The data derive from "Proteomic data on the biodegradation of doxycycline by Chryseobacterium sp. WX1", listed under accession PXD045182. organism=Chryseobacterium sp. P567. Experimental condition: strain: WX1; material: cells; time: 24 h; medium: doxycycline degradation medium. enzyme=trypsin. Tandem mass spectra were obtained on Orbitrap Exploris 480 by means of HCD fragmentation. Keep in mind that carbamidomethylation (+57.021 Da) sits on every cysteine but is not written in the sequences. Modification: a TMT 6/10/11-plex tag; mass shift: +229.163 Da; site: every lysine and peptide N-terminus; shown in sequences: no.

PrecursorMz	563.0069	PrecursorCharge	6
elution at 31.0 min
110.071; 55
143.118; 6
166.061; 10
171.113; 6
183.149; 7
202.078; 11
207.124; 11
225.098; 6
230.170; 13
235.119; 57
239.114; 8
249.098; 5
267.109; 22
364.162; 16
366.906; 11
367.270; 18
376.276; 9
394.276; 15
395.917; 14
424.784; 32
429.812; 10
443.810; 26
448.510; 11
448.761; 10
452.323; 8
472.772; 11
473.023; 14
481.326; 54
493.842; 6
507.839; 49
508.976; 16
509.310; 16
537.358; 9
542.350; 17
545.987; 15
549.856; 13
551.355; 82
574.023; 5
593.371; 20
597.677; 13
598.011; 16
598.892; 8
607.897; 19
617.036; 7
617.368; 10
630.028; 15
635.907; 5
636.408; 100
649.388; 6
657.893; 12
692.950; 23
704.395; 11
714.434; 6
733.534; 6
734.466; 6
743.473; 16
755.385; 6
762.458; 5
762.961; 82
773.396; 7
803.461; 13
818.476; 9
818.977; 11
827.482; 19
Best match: KISVQSIGLTPHEPLESHIDKK (confidence 0.99)
Modified residues: only the fixed ones; Precursor error: +0.8 ppm; From protein: Ribosome-associated translation inhibitor RaiA (EU348_02205, A0A411DI38); Residues: 2-23; Precursor neutral mass: 3371.998 Da
Labelled peaks: immonium H = 110.071, internal IG-CO = 143.118, internal IG = 171.113, internal PH-CO = 207.124, internal SH = 225.098, cleaved tag = 230.170, internal PH = 235.119, internal HE-CO = 239.114, internal HE-H2O = 249.098, internal HE = 267.109, internal PHE = 364.162, y5+++ = 366.906, y2++ = 367.270, y1+ = 376.276, b3++ = 394.276, y6+++ = 395.917, y3++ = 424.784, b4++ = 443.810, y4++ = 481.326, b5++ = 507.839, y9+++ = 508.976, y9+++ M+1 = 509.310, b6-H2O++ = 542.350, y5++ = 549.856, b6++ = 551.355, b12+++ = 574.023, y6++ = 593.371, y11+++ = 597.677, y11+++ M+1 = 598.011, b7-H2O++ = 598.892, b7++ = 607.897, b13+++ = 617.036, b13+++ M+1 = 617.368, y12+++ = 630.028, b8++ = 636.408, b14+++ = 649.388, y7++ = 657.893, b9++ = 692.950, y8++ = 714.434, y2+ = 733.534, b10-H2O++ = 734.466, b10++ = 743.473, y9++ = 762.961, y10-H2O++ = 818.476, y10-NH3++ = 818.977, y10++ = 827.482